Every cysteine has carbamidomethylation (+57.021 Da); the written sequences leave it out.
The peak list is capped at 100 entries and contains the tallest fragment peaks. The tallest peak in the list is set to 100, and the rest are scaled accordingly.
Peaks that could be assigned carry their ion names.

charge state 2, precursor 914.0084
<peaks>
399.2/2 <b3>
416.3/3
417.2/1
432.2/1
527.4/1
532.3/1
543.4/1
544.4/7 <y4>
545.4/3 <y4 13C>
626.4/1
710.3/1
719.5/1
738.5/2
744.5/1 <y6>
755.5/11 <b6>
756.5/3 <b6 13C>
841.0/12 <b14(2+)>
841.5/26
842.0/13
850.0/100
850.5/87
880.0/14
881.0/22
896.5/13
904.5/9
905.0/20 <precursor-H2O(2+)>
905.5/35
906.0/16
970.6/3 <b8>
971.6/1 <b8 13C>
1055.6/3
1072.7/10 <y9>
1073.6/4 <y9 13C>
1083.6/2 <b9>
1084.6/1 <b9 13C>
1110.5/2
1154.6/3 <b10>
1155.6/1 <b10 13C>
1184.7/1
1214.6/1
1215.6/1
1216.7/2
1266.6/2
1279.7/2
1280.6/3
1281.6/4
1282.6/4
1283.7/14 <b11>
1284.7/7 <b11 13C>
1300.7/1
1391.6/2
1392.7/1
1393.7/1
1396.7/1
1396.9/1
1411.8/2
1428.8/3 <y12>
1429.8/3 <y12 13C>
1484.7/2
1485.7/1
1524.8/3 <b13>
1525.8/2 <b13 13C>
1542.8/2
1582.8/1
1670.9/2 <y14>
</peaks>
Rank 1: RLENLESQIAELQRK
Match probability: 0.99
Mods: none; Elemental formula: C77H135N25O26; Calculated monoisotopic mass: 1826.0010 Da; Precursor error: +0.7 ppm; Cleavages seen: 9 of 14; Species: Acidithiobacillus caldus; Observed mass: 1826.002 Da

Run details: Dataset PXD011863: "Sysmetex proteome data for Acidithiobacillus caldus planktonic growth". The sample derives from Acidithiobacillus caldus. Part of a biomining project studying planktonic and mineral-attached (biofilm) cells of acidophilic bacteria during chalcopyrite bioleaching, alone or in combinations and inoculation orders. This dataset holds proteomes of planktonic Acidithiobacillus caldus cells. Sample conditions: material: planktonic cells. Enzyme used for proteolysis: trypsin. The mass spectrometer was LTQ Orbitrap Elite. The fragment scans are low resolution (about ±0.5 m/z).